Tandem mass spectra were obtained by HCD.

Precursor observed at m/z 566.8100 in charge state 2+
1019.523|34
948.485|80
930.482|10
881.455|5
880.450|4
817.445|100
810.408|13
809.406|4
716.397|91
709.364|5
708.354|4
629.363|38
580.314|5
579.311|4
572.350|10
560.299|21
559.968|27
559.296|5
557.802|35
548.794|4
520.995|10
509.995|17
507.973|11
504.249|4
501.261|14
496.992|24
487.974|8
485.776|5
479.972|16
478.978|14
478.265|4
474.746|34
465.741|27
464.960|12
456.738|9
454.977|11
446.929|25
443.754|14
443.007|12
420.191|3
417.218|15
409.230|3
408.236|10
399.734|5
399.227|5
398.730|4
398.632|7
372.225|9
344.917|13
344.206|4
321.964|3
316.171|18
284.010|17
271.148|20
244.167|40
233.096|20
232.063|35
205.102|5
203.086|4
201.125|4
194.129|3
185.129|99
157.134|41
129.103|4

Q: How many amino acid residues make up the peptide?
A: The peptide is 11 residues long.

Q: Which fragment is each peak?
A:
129.103 → y1-H2O
157.134 → a2
185.129 → b2
201.125 → int TV
203.086 → int AM
205.102 → int MT-CO
233.096 → int MT
244.167 → y2
316.171 → b3
372.225 → y3
409.230 → y8²⁺
417.218 → b4
465.741 → y9-H2O²⁺
474.746 → y9²⁺
501.261 → y10-H2O²⁺
504.249 → b5
557.802 → prec-H2O²⁺
629.363 → y6
716.397 → y7
817.445 → y8
930.482 → y9-H2O
948.485 → y9
1019.523 → y10

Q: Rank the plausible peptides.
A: {"IAMTSGTVQPK": 0.99}

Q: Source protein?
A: Clathrin interactor 1 (CLINT1, Q14677), residues 603 to 613.

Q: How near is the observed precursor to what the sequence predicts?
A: The calculated value is m/z 566.8052, and the resulting error is +8.5 ppm.

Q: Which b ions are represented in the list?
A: b2, b3, b4 and b5.

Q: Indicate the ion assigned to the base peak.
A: The annotation at m/z 817.445 is y8, which stands for the last 8 residues (TSGTVQPK), charge 1+.